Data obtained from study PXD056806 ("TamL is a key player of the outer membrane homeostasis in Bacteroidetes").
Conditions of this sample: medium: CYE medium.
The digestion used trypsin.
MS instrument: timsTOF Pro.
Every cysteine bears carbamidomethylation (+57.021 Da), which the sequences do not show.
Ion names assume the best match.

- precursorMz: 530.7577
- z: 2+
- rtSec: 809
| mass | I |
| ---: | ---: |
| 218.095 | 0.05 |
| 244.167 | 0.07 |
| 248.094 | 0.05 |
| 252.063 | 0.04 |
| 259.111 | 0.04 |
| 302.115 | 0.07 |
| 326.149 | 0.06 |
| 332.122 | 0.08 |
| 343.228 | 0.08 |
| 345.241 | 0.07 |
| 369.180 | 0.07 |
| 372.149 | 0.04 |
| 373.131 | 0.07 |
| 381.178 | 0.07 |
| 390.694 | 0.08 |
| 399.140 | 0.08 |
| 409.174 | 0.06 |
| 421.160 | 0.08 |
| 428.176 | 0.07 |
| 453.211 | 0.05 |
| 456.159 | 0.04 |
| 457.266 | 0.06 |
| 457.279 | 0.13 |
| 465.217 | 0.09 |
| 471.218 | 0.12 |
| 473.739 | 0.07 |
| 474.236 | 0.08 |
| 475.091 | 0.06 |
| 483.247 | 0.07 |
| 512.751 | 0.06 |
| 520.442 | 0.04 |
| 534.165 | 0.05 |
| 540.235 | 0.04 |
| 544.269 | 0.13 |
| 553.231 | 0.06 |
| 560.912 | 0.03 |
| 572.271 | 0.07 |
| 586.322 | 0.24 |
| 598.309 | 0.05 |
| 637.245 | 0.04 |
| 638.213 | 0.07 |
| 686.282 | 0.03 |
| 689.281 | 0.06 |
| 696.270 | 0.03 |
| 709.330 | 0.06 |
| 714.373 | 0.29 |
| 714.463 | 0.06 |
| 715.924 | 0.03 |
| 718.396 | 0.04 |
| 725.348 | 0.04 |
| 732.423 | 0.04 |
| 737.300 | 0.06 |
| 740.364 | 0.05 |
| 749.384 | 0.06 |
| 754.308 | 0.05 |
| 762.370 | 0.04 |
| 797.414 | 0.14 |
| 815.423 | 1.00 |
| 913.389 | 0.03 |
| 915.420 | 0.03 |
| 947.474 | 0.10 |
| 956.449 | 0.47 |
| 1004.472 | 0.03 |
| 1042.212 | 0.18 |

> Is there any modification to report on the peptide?
Nope.

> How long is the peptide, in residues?
9 residues in total.

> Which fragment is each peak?
244.17 (y2 +PK) | 457.28 (y4 +NV) | 586.32 (y5 +E) | 815.42 (y7 +TQ) | 473.74 (y8++ +M) | 797.41 (y7-H2O) | 218.10 (a2)

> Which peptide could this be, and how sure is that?
NMTQENVPK 99%

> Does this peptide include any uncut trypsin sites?
Zero missed sites.